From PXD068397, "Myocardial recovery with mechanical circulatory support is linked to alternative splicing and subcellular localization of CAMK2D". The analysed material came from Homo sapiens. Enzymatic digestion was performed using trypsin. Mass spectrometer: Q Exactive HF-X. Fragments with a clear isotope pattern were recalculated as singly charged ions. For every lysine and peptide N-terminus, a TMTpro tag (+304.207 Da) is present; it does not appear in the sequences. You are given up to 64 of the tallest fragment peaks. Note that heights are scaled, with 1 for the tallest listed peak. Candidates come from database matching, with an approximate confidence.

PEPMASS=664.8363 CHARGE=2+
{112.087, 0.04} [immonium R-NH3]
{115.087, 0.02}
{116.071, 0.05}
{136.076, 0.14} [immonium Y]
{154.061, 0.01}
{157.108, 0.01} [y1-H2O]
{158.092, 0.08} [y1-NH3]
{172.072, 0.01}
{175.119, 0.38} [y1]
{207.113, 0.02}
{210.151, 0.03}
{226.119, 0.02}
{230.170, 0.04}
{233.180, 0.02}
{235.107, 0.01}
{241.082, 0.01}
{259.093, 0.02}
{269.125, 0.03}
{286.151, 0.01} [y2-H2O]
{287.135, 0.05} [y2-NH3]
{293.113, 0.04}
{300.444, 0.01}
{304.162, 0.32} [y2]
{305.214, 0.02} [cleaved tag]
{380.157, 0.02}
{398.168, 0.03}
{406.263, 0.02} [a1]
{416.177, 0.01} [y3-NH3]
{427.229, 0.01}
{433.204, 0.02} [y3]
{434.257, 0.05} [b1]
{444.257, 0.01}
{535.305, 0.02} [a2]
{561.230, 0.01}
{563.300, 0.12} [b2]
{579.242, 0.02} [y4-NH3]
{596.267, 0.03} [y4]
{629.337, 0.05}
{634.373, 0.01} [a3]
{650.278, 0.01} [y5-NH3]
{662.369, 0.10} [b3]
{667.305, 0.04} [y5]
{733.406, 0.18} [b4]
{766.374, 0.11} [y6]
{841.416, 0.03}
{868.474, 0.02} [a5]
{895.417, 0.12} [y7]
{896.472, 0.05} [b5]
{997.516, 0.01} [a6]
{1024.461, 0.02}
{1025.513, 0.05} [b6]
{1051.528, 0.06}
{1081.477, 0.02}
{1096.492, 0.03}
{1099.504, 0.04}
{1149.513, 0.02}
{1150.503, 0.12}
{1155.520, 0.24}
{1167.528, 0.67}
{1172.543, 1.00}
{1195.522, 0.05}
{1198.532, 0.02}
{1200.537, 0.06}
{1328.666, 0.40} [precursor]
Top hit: EEVAYEER
Confidence: secure, 99%
Mods: only the fixed ones
Elemental formula: C51[13C]7H90N12[15N]2O21
Error: -0.0 ppm
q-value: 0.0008
Protein: Heme-binding protein 1 (HEBP1, Q9NRV9)
Location: 27-34
Observed mass: 1327.658 Da
Order not fixed by the main ion series: none